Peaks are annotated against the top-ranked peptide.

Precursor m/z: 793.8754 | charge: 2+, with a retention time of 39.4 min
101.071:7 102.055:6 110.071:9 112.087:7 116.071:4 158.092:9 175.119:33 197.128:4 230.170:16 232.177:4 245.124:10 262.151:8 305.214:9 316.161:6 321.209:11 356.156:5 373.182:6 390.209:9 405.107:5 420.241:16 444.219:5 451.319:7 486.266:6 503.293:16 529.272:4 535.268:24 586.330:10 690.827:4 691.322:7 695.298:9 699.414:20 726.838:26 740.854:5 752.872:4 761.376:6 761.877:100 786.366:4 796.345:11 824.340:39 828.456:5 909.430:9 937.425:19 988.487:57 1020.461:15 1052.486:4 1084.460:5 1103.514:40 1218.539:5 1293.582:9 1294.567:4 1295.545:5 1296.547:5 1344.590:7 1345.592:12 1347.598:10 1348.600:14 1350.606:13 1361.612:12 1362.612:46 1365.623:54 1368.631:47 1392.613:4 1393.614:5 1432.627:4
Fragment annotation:
immonium Q: 101.071
immonium E: 102.055
immonium R-17: 112.087
y1-17: 158.092
y1: 175.119
y2-17: 245.124
y2: 262.151
intact tag: 305.214
y3-17: 373.182
y3: 390.209
int DC[Carbamidomethyl]E: 405.107
b1: 420.241
y4-17: 486.266
y4: 503.293
b2: 535.268
y5-64: 586.330
b3: 695.298
y6-64: 699.414
prec-64^2: 761.877
a4: 796.345
b4: 824.340
y7-64: 828.456
a5: 909.430
b5: 937.425
y8-64: 988.487
b6-64: 1020.461
y8: 1052.486
b6: 1084.460
y9-64: 1103.514
Proposed sequence: [TMTpro]-DDC[Carbamidomethyl]ELM[Oxidation]LQSR
Est. probability: 99%
Alternative assignments: -
Modified residues: a TMTpro tag on the N-terminus, carbamidomethylation on C3 and oxidation on M6
Chemical formula: C57[13C]7H108N16[15N]2O24S2
Intensity explained: 57%
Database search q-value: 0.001
Protein: Centrosomal protein of 170 kDa (CEP170, Q5SW79)
Organism: Homo sapiens
Order not fixed by the main ion series: none

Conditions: The sample derives from Homo sapiens. Experimental condition: strain: PC3; fraction: 18. The peptides come from proteins digested with trypsin. The spectra come from Q Exactive, and fragmentation was by HCD.